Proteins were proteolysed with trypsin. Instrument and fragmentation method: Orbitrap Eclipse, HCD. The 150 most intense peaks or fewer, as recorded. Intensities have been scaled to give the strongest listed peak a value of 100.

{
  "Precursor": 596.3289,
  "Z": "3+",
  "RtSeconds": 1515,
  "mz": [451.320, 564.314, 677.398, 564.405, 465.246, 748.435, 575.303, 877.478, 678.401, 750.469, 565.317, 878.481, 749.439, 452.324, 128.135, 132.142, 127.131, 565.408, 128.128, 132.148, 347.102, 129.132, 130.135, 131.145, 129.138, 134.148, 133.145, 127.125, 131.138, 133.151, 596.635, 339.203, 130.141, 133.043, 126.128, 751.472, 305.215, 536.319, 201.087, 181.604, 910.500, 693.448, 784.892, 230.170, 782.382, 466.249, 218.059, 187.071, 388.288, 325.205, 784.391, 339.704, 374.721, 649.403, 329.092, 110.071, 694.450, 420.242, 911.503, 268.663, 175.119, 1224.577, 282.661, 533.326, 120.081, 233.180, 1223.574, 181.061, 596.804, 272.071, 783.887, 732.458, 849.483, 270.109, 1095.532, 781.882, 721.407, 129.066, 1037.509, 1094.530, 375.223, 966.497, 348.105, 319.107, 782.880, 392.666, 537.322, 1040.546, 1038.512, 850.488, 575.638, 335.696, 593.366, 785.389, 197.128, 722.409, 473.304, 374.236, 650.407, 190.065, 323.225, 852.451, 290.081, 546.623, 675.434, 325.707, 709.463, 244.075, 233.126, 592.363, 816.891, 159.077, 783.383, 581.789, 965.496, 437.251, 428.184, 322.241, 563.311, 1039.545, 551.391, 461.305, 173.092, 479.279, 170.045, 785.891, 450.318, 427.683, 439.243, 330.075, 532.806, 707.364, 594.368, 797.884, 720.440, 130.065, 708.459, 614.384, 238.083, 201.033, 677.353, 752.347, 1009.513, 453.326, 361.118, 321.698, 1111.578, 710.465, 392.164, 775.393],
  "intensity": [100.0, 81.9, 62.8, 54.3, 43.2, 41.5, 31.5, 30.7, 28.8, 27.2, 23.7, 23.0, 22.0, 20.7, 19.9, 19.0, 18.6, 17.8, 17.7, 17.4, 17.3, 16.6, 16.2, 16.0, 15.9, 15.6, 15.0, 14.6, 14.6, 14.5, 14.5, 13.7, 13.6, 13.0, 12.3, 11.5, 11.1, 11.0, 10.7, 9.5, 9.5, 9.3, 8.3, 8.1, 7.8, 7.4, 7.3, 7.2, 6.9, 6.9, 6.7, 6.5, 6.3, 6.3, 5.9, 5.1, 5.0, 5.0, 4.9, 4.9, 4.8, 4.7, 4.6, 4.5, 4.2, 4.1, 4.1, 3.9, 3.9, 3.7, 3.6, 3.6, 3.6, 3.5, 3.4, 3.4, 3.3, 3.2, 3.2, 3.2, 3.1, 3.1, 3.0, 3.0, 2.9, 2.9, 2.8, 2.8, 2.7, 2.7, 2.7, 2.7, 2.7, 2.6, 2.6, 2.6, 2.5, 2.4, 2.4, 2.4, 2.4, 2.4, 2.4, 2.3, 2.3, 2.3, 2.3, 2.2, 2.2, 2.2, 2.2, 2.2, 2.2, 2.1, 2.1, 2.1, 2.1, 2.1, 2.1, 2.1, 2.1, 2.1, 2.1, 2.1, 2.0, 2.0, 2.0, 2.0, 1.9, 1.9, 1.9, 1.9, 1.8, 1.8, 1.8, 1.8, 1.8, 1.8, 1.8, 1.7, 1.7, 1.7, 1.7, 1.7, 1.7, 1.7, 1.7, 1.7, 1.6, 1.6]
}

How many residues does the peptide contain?
Residue count: 10.

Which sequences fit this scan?
[+304.2071]-C[+57.0215]VIAEC[+57.0215]GELK[+304.2071] 99%

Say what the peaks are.
- reporter, 126.128
- reporter, 127.125
- reporter, 127.131
- reporter, 128.128
- reporter, 128.135
- reporter, 129.132
- reporter, 129.138
- reporter, 130.135
- reporter, 130.141
- reporter, 131.138
- reporter, 131.145
- reporter, 132.142
- reporter, 132.148
- immonium C(cam), 133.043
- reporter, 133.145
- reporter, 133.151
- reporter, 134.148
- internal GE-CO, 159.077
- internal AE-CO, 173.092
- internal GE, 187.071
- internal C[+57.0215]G-CO, 190.065
- internal AE, 201.087
- internal C[+57.0215]G, 218.059
- internal EC[+57.0215]-H2O, 272.071
- internal EC[+57.0215], 290.081
- cleaved tag, 305.215
- internal EC[+57.0215]G-H2O, 329.092
- internal EC[+57.0215]G, 347.102
- internal EC[+57.0215]G 13C, 348.105
- internal AEC[+57.0215], 361.118
- a1, 437.251
- y1, 451.320
- y1 13C, 452.324
- y1 13C2, 453.326
- b1, 465.246
- b1 13C, 466.249
- a2, 536.319
- a2 13C, 537.322
- b2, 564.314
- y2, 564.405
- b2 13C, 565.317
- y2 13C, 565.408
- a3, 649.403
- a3 13C, 650.407
- y3-H2O, 675.434
- b3, 677.398
- b3 13C, 678.401
- y3, 693.448
- y3 13C, 694.450
- a4, 720.440
- y4-H2O, 732.458
- b4, 748.435
- b4 13C, 749.439
- y4, 750.469
- y4 13C, 751.472
- a5, 849.483
- a5 13C, 850.488
- b5, 877.478
- b5 13C, 878.481
- y5, 910.500
- y5 13C, 911.503
- a6, 1009.513
- b6, 1037.509
- b6 13C, 1038.512
- y6, 1039.545
- b7, 1094.530
- b7 13C, 1095.532
- b8, 1223.574
- b8 13C, 1224.577